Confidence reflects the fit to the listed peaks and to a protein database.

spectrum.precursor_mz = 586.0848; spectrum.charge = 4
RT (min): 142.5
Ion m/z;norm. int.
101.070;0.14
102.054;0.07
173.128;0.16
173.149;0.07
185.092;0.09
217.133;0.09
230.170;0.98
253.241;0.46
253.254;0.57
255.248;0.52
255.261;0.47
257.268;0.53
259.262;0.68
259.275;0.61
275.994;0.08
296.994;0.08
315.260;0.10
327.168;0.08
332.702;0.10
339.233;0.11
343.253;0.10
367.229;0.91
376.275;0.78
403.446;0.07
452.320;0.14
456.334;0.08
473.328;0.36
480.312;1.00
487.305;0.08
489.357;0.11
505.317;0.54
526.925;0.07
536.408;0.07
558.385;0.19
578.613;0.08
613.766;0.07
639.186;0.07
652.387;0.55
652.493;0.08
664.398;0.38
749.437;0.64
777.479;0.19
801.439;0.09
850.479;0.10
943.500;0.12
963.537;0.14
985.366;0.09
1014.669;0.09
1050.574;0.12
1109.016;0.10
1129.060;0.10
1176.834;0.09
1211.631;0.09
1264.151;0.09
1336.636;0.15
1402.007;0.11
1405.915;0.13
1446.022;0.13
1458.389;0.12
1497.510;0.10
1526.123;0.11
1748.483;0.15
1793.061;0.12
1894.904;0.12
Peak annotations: 376.275: y1 +K(tmt); 505.317: y2 +E; 652.387: y3 +F; 749.437: y4 +P; 850.479: y5 +T; 367.229: b1 +(tmt)-H; 480.312: b2 +L; 664.398: b4 +PS; 332.702: b4^2; 777.479: b5 +I; 963.537: b7 +EG; 1050.574: b8 +S; 487.305: y2-H2O; 339.233: a1; 452.320: a2; 327.168: internal QTP; 101.070: imm Q; 102.054: imm E; 230.170: intact tag
Peptide: (tmt)-HLPSIEGSLSLQTPFEK(tmt)
ID confidence: 0.99
Other contenders: none found
Modifications: a TMT 6/10/11-plex tag on the N-terminus and a TMT 6/10/11-plex tag on K17
Calculated monoisotopic mass: 2340.3095 Da
Precursor mass error: +0.3 ppm
Intensity explained: 47%
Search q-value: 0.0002
Precursor neutral mass: 2340.310 Da
Order not shown by the fragments: P3-S4, E6-G7, L9-Q12

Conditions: The sample was prepared from Mytilus galloprovincialis. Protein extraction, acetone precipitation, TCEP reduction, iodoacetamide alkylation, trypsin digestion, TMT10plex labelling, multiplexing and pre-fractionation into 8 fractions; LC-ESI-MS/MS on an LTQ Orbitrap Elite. Recorded for this sample: material: oocytes; multiplexed conditions: seawater control, DMSO 1.5 M, ethylene glycol 1.5 M, each cryoprotectant with flash freezing or monitored slow freezing; fraction: 6. The peptides come from proteins digested with trypsin. Recorded on LTQ Orbitrap Elite.